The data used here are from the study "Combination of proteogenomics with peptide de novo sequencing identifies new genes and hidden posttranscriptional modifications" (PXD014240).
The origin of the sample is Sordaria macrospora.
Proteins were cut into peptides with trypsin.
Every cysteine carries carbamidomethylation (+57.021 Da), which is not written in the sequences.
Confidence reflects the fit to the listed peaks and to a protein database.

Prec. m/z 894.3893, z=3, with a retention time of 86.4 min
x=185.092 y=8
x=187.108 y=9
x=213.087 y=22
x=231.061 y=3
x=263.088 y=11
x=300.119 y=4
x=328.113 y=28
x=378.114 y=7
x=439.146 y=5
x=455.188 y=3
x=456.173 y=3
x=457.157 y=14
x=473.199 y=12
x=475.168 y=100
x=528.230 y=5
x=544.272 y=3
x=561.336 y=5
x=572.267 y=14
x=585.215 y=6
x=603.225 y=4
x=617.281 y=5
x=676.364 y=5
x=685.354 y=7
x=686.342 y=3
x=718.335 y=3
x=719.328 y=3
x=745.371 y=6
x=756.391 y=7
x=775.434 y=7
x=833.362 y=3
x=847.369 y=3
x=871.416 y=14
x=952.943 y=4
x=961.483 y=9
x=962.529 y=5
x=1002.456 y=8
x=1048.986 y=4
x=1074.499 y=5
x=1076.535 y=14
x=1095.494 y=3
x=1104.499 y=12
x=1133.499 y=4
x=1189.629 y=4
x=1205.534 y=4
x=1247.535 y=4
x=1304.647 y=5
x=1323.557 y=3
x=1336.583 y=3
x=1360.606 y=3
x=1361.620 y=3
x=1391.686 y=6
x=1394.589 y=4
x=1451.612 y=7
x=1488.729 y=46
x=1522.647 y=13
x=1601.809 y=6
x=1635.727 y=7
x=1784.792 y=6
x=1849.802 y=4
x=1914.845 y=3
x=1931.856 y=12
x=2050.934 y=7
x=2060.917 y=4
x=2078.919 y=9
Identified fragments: y2 +DE 263.088, y3 +D 378.114, y4 +P 475.168, y5 +Q 603.225, b4 473.199, b5 +V 572.267, b6 +L 685.354, b7 +A 756.391, b8 +D 871.416, b9 +M 1002.456, b10 +M 1133.499, b16 1784.792, b17 +F 1931.856, b18 +F 2078.919, y4-H2O 457.157, y5-H2O 585.215, b4-H2O 455.188, b4-NH3 456.173, b17-NH3 1914.845, b18-H2O 2060.917, b19-NH3 2+ 1095.494, a5 544.272, a18 2050.934, internal PD-CO 185.092, internal PD 213.087, internal DD 231.061, internal PDD 328.113
Leading candidate: NDKDVLADMMLNETHGFFQPDDE, near certain
Calculated monoisotopic mass: 2680.1421 Da
Bond coverage: 13 of 22
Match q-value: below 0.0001
From protein: HPt domain-containing protein (SMACR_06235, A0A8S8ZMH7)
Organism: Sordaria macrospora
Observed mass: 2680.146 Da
Residues the ladder does not order: N1-D4, L11-G16, D22-E23